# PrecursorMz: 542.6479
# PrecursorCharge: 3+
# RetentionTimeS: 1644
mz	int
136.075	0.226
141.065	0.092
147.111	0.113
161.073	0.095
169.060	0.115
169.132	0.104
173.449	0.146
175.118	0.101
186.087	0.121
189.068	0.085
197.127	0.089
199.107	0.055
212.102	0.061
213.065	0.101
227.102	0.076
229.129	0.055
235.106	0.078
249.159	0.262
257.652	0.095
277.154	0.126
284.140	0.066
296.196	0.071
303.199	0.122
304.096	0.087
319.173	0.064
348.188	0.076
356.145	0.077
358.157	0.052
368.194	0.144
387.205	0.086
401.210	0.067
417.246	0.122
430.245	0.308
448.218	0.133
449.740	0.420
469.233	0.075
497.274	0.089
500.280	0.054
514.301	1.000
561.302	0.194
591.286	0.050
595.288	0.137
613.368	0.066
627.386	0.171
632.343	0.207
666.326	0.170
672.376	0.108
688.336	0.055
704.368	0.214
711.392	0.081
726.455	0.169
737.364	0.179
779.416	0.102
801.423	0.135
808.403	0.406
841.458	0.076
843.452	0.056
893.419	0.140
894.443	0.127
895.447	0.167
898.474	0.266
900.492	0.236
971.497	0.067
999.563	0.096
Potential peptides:
1) FKDEIAPVVIPNK(fo)K - likely, 75%
2) FKDEIAPVVIPNKK(fo) - long shot, 15%
The peaks do not settle the modification site.
Protein: Acetyl-CoA C-acetyltransferase (atoB, D5RE94)
Position in protein: 196-209
Organism: Fusobacterium nucleatum
Fragment ions for the leading candidate: 514.30 (y4); 900.49 (b8); 704.37 (b6); 627.39 (y5); 726.46 (y6); 368.19 (int. PNK(fo)); 801.42 (b7); 417.25 (y3); 303.20 (y2); 147.11 (y1); 999.56 (b9); 257.65 (y4(2+)); 497.27 (y4-17); 296.20 (int. PVV); 401.21 (b7(2+)); 500.28 (b9(2+))

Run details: Source species: Fusobacterium nucleatum subsp. nucleatum ATCC 23726. Sample conditions: strain: ATCC 23726. Proteins were digested with trypsin. Instrument: Orbitrap Fusion; fragmentation: HCD.